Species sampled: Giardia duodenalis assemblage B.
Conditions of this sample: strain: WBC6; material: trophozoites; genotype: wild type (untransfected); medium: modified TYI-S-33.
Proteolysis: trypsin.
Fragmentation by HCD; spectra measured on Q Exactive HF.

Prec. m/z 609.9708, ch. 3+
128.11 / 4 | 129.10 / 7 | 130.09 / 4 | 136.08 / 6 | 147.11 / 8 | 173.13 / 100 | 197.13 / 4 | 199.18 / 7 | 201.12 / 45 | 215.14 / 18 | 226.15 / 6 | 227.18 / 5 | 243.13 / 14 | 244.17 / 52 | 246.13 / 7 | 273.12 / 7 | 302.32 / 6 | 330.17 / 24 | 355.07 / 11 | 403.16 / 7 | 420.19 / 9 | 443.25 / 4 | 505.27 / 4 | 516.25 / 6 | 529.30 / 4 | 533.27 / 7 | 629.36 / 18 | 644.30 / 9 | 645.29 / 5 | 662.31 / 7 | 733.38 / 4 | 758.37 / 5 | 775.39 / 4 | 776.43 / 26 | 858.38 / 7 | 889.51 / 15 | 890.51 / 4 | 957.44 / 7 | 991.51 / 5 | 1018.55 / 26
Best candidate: LEC[Carbamidomethyl]IELLVEQEHGMK, secure, 99%
PTMs: carbamidomethylation on C3
Error: -0.0 ppm
Bond coverage: 8 of 14
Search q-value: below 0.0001
Explained peaks:
129.10  y1-H2O
130.09  y1-NH3
147.11  y1
215.14  a2
243.13  b2
403.16  b3
516.25  b4
645.29  b5
758.37  b6
858.38  y7
957.44  y8